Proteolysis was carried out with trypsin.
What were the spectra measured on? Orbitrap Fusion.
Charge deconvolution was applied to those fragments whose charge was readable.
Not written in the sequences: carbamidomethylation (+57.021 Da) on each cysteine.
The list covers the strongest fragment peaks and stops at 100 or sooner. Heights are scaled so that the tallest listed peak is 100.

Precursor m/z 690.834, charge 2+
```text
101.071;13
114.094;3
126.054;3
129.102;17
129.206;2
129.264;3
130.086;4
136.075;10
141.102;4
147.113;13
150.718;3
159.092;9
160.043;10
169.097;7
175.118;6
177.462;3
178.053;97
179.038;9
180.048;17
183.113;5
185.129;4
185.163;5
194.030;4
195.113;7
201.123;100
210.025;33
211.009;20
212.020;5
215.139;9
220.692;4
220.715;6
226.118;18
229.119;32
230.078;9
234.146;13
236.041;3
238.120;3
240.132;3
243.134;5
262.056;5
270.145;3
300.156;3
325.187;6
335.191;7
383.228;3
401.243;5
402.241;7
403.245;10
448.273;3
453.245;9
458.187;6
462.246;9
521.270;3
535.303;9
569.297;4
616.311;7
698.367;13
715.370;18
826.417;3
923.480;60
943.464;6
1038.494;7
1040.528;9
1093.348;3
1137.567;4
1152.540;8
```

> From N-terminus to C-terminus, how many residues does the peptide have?
It has 12 residues.

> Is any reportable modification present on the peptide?
Modifications to report: none.

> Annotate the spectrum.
{"y1 +K": 147.113, "y2 +S": 234.146, "y3 +T": 335.191, "y4 +I": 448.273, "y5 +S": 535.303, "y6 +Y": 698.367, "y7 +Q": 826.417, "y8 +P": 923.480, "y8 2+": 462.246, "y9 +D": 1038.494, "y10 +N": 1152.540, "b2 +DL": 229.119, "b4 +ND": 458.187, "y1-H2O": 129.102, "y1-NH3": 130.086, "y8-H2O 2+": 453.245, "a2": 201.123, "internal IT": 215.139, "internal PQ": 226.118, "internal ND": 230.078, "imm. Q": 101.071, "imm. Y": 136.075}

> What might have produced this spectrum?
DLNDPQYSITSK
Probability correct: 99%

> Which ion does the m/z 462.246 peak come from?
Identity of m/z 462.246: y8 2+ - the last 8 residues (PQYSITSK), charge 2+.